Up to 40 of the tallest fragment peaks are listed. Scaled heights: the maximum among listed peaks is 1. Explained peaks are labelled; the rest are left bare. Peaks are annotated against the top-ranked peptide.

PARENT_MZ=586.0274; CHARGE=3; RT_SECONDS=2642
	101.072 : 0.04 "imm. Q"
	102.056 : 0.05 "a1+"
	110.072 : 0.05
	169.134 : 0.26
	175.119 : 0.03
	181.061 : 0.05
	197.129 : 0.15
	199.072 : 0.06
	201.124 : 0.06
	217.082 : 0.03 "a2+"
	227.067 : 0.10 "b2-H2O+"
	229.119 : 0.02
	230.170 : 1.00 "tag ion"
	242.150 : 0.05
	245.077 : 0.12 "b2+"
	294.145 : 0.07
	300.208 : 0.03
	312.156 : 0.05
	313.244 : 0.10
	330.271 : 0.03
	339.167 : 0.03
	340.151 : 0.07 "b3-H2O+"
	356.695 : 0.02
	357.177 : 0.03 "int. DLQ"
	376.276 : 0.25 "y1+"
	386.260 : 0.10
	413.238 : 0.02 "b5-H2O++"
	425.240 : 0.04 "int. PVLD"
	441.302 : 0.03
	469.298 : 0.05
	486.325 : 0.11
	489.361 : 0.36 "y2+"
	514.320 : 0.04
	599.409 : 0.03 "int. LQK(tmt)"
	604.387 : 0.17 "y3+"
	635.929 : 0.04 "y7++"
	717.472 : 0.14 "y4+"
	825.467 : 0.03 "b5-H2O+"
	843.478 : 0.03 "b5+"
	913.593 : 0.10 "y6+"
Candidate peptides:
  EDLQK(tmt)PVLDLK(tmt), probability 0.99
Modifications: a TMT 6/10/11-plex tag on K5 and a TMT 6/10/11-plex tag on K11
Chemical formula: C74[13C]8H140N16[15N]2O23
Monoisotopic mass: 1755.0548 Da
Share of listed intensity explained: 65%
Species: Mus musculus

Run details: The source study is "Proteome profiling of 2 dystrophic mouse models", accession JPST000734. organism=Mus musculus. Sample conditions: strain: C57BL/6 background; material: tibialis anterior muscle; health: mixed: healthy and Duchenne muscular dystrophy models; multiplexed genotypes: wild type, mdx, mdx52 (3 mice each); fraction: IEF fraction 40. The peptides come from proteins digested with trypsin. Measured on Q Exactive (HCD).